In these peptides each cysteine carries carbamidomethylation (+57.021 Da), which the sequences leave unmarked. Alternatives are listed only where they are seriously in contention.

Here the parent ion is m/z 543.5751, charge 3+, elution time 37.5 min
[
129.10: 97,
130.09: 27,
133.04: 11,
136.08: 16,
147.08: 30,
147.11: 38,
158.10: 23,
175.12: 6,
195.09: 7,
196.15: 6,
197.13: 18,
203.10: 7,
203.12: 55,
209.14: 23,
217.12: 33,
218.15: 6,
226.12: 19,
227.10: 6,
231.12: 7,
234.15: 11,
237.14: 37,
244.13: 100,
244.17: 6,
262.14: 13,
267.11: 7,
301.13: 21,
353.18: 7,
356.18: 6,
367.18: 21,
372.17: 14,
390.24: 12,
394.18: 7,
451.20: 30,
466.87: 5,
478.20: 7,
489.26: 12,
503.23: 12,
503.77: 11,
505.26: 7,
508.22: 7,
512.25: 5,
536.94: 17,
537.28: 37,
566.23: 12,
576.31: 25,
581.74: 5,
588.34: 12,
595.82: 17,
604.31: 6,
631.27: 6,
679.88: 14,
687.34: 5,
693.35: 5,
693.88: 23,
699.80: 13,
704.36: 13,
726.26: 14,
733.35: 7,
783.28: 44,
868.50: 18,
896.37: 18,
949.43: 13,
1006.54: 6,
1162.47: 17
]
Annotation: 129.10 -> y1-H2O, 130.09 -> y1-NH3, 133.04 -> imm(C(cam)), 147.11 -> y1, 203.12 -> a2, 217.12 -> y2-NH3, 231.12 -> b2, 234.15 -> y2, 367.18 -> b6 2+, 394.18 -> y3, 451.20 -> y4, 466.87 -> y12 3+, 566.23 -> y5, 576.31 -> a5, 581.74 -> y10 2+, 604.31 -> b5, 631.27 -> y11 2+, 699.80 -> y12 2+, 726.26 -> y6, 733.35 -> b6, 783.28 -> y7, 896.37 -> y8, 1162.47 -> y10
Shortlist: {"MVHVHELGCDGCSK": "confident"}
Modifications: only the fixed ones; Chemical formula: C65H105N21O22S3; Bond coverage: 12 of 13; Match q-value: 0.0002; From protein: Protein transport protein SEC23 (NEMVEDRAFT_v1g187740, A7SB00); Location: 173-186

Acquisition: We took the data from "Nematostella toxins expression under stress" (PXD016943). Sampled organism(s): Nematostella vectensis. Protein digestion was performed with trypsin. Which instrument and fragmentation? Q Exactive and HCD.